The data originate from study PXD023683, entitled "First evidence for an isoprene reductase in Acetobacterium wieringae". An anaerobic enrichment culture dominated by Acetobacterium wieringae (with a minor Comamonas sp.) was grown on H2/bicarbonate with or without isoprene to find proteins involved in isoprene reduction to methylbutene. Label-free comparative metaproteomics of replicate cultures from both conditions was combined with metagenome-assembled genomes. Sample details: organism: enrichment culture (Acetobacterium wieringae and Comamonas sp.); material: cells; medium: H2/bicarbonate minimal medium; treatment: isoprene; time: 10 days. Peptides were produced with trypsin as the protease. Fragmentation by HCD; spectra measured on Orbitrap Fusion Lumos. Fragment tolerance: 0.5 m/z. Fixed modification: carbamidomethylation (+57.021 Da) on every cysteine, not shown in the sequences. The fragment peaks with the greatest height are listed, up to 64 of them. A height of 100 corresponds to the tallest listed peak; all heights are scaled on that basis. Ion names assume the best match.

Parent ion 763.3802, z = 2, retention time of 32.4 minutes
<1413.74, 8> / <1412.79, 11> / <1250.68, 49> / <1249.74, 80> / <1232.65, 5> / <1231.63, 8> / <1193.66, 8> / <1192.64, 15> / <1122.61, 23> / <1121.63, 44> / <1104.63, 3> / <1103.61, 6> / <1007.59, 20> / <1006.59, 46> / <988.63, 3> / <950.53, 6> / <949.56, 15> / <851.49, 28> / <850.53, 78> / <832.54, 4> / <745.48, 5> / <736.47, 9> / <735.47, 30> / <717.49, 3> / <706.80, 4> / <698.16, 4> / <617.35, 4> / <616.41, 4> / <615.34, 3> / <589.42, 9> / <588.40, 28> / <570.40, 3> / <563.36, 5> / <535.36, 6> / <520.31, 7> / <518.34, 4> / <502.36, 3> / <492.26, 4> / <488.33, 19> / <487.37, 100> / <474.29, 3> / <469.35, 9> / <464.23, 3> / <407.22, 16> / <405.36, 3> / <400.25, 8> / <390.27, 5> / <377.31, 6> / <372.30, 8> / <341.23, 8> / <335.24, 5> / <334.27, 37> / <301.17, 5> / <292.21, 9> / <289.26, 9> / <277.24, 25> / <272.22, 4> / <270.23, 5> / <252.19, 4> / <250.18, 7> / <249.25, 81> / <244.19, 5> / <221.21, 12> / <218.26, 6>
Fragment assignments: 218.26 = y2, 249.25 = a2, 272.22 = y3-NH3, 277.24 = b2, 289.26 = y3, 334.27 = b3, 372.30 = y4-H2O, 377.31 = a4, 390.27 = y4, 405.36 = b4, 469.35 = y5-H2O, 487.37 = y5, 488.33 = y5 iso1, 492.26 = a5, 502.36 = b5-H2O, 520.31 = b5, 570.40 = y6-H2O, 588.40 = y6, 589.42 = y6 iso1, 616.41 = y13-H2O²⁺, 717.49 = y7-H2O, 735.47 = y7, 736.47 = y7 iso1, 832.54 = y8-H2O, 850.53 = y8, 851.49 = y8 iso1, 949.56 = y9, 950.53 = y9 iso1, 988.63 = y10-H2O, 1006.59 = y10, 1007.59 = y10 iso1, 1103.61 = y11-H2O, 1121.63 = y11, 1122.61 = y11 iso1, 1192.64 = y12, 1193.66 = y12 iso1, 1231.63 = y13-H2O, 1249.74 = y13, 1250.68 = y13 iso1, 1412.79 = y14, 1413.74 = y14 iso1
Candidates, best first:
* IYGADGVDFTPTAAK	99%
PTMs: none; Molecular formula: C69H104N16O23; Theoretical neutral mass: 1524.7460 Da; Share of listed intensity explained: 86%; Backbone bonds with an ion: 13 of 14; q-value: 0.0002; Neutral mass: 1524.746 Da; Order not fixed by the main ion series: A14-K15